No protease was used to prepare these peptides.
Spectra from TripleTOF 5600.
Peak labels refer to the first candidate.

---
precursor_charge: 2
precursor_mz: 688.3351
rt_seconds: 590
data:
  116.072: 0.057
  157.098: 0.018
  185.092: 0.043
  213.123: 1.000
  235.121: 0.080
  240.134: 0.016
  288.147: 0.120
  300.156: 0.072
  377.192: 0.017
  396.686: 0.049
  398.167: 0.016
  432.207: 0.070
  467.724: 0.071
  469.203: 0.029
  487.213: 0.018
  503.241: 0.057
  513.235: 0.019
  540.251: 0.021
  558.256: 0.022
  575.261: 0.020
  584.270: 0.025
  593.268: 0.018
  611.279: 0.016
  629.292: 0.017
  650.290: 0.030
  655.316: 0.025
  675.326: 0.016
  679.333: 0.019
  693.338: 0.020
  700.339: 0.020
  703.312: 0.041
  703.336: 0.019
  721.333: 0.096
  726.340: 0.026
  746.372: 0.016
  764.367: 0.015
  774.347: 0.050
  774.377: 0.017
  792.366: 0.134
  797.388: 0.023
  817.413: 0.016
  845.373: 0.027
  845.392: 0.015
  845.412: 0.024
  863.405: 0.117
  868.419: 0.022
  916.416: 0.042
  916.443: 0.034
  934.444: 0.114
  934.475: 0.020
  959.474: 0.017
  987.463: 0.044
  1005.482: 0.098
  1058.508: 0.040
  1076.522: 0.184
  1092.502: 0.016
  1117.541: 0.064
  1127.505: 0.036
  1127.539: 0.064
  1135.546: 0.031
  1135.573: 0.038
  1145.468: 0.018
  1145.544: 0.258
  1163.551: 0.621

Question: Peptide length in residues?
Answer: 16 residues.

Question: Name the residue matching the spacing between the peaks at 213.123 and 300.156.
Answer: Gap: 87.033 | Match: serine (S) | Residue mass: 87.032

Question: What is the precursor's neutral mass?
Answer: It comes to 1374.656 Da, via (m/z − 1.00728) × 2.

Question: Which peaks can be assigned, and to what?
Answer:
116.072,y1 +P
213.123,y2 +P
300.156,y3 +S
235.121,b2 +HP
377.192,b4 +AA
593.268,b6 +SE
650.290,b7 +G
721.333,b8 +A
792.366,b9 +A
396.686,b9^2+
863.405,b10 +A
432.207,b10^2+
934.444,b11 +A
467.724,b11^2+
1005.482,b12 +A
503.241,b12^2+
1076.522,b13 +A
1163.551,b14 +S
288.147,b3-18
575.261,b6-18
703.312,b8-18
774.347,b9-18
845.392,b10-18
916.416,b11-18
987.463,b12-18
1058.508,b13-18
1145.544,b14-18
693.338,a8
764.367,a9
1135.546,a14
679.333,p-18^2+
157.098,int(SP-28)
185.092,int(SP)
240.134,int(PAA)
513.235,int(PAASEG)

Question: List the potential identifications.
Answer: HPAASEGAAAAAASPP
How sure: 99%

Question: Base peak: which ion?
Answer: The ion y2 gives the peak at m/z 213.123; it corresponds to the last 2 residues (PP), charge 1+.

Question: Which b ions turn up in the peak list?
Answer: b2, b4, b6, b7, b8, b9, b10, b11, b12, b13 and b14.

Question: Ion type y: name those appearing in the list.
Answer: y1, y2 and y3.

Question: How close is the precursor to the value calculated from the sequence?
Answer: Referenced to the computed m/z of 688.3337, the error is +2.1 ppm.